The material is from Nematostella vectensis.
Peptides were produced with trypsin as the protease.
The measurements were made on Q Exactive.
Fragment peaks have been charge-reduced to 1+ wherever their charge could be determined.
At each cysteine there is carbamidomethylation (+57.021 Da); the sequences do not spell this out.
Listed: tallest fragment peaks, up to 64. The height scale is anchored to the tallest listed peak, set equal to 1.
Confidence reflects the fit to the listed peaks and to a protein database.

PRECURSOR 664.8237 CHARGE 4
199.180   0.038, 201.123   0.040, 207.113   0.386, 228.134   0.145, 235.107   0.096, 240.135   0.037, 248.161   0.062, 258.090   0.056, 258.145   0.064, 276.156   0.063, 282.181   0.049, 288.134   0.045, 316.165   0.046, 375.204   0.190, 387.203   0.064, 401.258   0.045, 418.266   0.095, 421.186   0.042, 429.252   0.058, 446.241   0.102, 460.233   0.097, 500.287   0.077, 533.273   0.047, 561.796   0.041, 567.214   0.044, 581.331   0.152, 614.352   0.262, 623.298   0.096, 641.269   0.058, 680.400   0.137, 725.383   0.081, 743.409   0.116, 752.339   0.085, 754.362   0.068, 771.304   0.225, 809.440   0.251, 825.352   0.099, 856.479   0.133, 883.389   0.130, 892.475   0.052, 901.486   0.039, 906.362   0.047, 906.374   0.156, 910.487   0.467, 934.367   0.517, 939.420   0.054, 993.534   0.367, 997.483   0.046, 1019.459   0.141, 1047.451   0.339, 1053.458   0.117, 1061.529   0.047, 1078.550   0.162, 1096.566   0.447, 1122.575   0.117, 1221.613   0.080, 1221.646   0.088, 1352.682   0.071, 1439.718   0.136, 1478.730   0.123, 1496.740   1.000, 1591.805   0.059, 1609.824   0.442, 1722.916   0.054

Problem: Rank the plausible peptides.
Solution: ANDHEGFYLLGSMVEHIEPAGLEK, confident

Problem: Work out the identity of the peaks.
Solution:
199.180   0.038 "unknown", 201.123   0.040 "unknown", 207.113   0.386 "unknown", 228.134   0.145 "unknown", 235.107   0.096 "unknown", 240.135   0.037 "unknown", 248.161   0.062 "unknown", 258.090   0.056 "unknown", 258.145   0.064 "y2-18", 276.156   0.063 "y2", 282.181   0.049 "unknown", 288.134   0.045 "unknown", 316.165   0.046 "unknown", 375.204   0.190 "unknown", 387.203   0.064 "unknown", 401.258   0.045 "unknown", 418.266   0.095 "unknown", 421.186   0.042 "unknown", 429.252   0.058 "unknown", 446.241   0.102 "unknown", 460.233   0.097 "unknown", 500.287   0.077 "unknown", 533.273   0.047 "unknown", 561.796   0.041 "y10^2+", 567.214   0.044 "b5", 581.331   0.152 "unknown", 614.352   0.262 "y6", 623.298   0.096 "unknown", 641.269   0.058 "unknown", 680.400   0.137 "unknown", 725.383   0.081 "y7-18", 743.409   0.116 "unknown", 752.339   0.085 "unknown", 754.362   0.068 "unknown", 771.304   0.225 "b7", 809.440   0.251 "unknown", 825.352   0.099 "unknown", 856.479   0.133 "y8", 883.389   0.130 "unknown", 892.475   0.052 "unknown", 901.486   0.039 "unknown", 906.362   0.047 "unknown", 906.374   0.156 "a8", 910.487   0.467 "unknown", 934.367   0.517 "b8", 939.420   0.054 "unknown", 993.534   0.367 "y9", 997.483   0.046 "unknown", 1019.459   0.141 "a9", 1047.451   0.339 "b9", 1053.458   0.117 "unknown", 1061.529   0.047 "unknown", 1078.550   0.162 "unknown", 1096.566   0.447 "unknown", 1122.575   0.117 "y10", 1221.613   0.080 "unknown", 1221.646   0.088 "y11", 1352.682   0.071 "y12", 1439.718   0.136 "y13", 1478.730   0.123 "y14-18", 1496.740   1.000 "y14", 1591.805   0.059 "y15-18", 1609.824   0.442 "y15", 1722.916   0.054 "y16"